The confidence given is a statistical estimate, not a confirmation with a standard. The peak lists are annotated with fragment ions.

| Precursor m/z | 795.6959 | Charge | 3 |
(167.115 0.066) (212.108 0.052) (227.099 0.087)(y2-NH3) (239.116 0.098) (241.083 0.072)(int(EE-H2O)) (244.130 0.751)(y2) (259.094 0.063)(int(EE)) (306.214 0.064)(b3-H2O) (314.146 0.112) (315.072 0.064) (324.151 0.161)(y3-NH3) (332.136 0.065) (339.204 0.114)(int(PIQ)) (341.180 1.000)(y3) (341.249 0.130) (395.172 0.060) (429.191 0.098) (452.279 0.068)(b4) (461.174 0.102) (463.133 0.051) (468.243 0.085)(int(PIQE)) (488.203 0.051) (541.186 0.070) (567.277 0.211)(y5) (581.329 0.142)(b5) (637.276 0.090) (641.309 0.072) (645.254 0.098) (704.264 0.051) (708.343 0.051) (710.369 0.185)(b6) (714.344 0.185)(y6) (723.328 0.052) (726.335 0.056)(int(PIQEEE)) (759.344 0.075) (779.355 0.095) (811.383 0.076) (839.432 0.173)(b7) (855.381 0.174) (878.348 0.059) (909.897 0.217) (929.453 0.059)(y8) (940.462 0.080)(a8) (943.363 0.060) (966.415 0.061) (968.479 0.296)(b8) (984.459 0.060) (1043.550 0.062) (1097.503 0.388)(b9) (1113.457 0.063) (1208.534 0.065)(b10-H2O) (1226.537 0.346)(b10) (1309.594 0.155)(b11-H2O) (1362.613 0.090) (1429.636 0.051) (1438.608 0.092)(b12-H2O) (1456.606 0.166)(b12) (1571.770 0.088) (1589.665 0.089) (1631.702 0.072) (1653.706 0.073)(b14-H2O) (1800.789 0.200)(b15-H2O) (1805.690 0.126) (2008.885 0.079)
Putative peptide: IPIQEEEEEETETNFPEPPQ
Conf.: 0.99
Other possibilities: none close
Modifications: none | Chemical formula: C103H153N23O42 | Precursor mass error: +4.8 ppm | Intensity explained: 64% | Bonds covered: 12 of 19 | From protein: B-lymphocyte antigen CD20 (MS4A1, P11836) | Residues: 265-284 | Organism: Homo sapiens | Measured neutral mass: 2384.066 Da | Order not shown by the fragments: I1-Q4, T11-E12, T13-N14, P16-E17, P19-Q20

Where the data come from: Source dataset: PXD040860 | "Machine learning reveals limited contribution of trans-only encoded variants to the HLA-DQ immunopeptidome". Organism: Homo sapiens. Protease: none. The instrument used was TripleTOF 5600.